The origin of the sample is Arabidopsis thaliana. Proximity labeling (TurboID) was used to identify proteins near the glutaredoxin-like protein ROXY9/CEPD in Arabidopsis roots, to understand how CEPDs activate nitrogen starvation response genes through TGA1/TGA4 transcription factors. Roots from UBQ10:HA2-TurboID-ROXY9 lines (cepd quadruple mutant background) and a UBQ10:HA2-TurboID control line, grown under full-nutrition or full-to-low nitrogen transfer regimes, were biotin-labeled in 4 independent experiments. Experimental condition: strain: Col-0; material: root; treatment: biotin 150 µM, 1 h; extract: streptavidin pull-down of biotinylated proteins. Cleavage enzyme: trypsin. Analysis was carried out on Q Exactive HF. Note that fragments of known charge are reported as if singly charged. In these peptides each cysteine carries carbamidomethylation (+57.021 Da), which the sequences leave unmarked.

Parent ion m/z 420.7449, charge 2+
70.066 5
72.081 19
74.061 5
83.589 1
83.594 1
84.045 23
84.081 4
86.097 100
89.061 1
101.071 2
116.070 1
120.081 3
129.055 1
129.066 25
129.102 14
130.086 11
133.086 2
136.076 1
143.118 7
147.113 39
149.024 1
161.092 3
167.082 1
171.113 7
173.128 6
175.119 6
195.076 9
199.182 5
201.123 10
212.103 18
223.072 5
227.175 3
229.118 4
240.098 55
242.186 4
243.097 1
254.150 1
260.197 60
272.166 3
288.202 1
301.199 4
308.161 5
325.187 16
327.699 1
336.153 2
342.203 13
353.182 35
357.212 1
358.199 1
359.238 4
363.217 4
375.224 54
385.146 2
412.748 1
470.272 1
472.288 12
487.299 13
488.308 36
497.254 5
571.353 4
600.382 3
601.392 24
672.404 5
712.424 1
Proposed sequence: [-17.0265]-QQLLIDK, toss-up, 60% / [-17.0265]-QQLLDIK, long shot, 35%
Observed mass: 839.475 Da
Fragment assignments under the best match: 86.097 = imm(L/I), 240.098 = b2, 375.224 = y3, 147.113 = y1, 488.308 = y4, 353.182 = b3, 601.392 = y5, 84.045 = a1, 212.103 = a2, 325.187 = a3, 129.102 = y1-H2O, 342.203 = int. LID, 130.086 = y1-NH3, 201.123 = int. ID-CO, 223.072 = b2-NH3, 199.182 = int. LL-CO, 84.081 = imm(K-NH3), 301.199 = y5^2, 229.118 = int. ID, 227.175 = int. LL, 336.153 = b3-NH3, 101.071 = imm(Q), 358.199 = y3-NH3, 357.212 = y3-H2O, 712.424 = y6-NH3